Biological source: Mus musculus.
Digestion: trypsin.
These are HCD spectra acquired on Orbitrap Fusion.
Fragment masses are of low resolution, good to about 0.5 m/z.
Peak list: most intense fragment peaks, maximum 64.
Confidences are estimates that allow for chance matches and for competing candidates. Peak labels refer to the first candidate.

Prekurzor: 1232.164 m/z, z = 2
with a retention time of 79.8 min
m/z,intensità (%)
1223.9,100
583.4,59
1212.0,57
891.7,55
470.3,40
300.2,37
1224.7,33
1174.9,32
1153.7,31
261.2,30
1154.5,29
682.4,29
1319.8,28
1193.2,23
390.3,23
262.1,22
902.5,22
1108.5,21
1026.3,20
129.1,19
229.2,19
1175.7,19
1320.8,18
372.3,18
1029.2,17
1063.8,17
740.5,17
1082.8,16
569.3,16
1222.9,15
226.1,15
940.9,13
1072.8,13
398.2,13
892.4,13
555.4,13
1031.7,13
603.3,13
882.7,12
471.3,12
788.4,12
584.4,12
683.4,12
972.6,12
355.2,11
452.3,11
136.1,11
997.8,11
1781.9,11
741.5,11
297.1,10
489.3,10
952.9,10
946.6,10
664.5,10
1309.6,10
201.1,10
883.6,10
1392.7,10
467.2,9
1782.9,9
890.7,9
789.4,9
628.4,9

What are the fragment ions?
* 261.2 = y2 +NK
* 390.3 = y3 +E
* 489.3 = y4 +V
* 603.3 = y5 +N
* 788.4 = y7 +GQ
* 902.5 = y8 +N
* 1781.9 = y16
* 891.7 = y16++
* 940.9 = y17++ +V
* 997.8 = y18++ +L
* 1026.3 = y19++ +G
* 1082.8 = y20++ +L
* 1174.9 = y22++ +LA
* 229.2 = b2 +DL
* 300.2 = b3 +A
* 470.3 = b5 +LG
* 583.4 = b6 +L
* 682.4 = b7 +V
* 1319.8 = b13
* 129.1 = y1-H2O
* 452.3 = b5-H2O
* 664.5 = b7-H2O
* 201.1 = a2
* 555.4 = a6
* 584.4 = b6 13C
* 683.4 = b7 13C
* 1320.8 = b13 13C
* 1782.9 = y16 13C

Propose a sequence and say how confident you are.
DLALGLVPGDRLVEINGQNVENK, probability 0.99

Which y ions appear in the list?
y2, y3, y4, y5, y7, y8, y16, y17, y18, y19, y20 and y22.

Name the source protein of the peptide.
Unconventional myosin-XVIIIa (Myo18a, Q9JMH9), residues 265 to 287.